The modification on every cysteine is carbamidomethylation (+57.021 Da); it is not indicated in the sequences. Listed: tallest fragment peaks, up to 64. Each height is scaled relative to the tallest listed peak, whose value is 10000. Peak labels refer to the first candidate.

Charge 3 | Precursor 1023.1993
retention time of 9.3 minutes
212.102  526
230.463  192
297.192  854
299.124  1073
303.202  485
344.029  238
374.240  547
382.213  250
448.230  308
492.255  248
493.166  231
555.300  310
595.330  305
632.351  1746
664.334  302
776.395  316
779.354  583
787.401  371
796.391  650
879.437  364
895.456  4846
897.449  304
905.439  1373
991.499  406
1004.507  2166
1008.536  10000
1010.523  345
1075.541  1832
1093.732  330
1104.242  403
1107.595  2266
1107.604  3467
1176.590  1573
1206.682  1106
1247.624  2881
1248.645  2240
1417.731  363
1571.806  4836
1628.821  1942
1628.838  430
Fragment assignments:
1571.806	y16
1247.624	y12
1004.507	y9
1075.541	y10
1176.590	y11
905.439	y8
374.240	y4
212.102	int(GPG)
303.202	y3
1628.838	y17
1417.731	y14
776.395	y7
Likeliest peptide: (+42.01)-MDQEILDVLIVGAGPGGIATAVECEIAGVK
Reliability: strong
Other possibilities: none found
Modified residues: acetylation on the N-terminus
Elemental formula: C133H223N33O45S2
Theoretical neutral mass: 3066.5617 Da
Share of listed intensity explained: 33%
Cleavages seen: 11 of 29
Measured neutral mass: 3066.576 Da

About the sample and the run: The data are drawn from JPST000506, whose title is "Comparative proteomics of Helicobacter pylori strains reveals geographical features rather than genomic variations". Recorded for this sample: organism: Helicobacter pylori. The protease used was trypsin.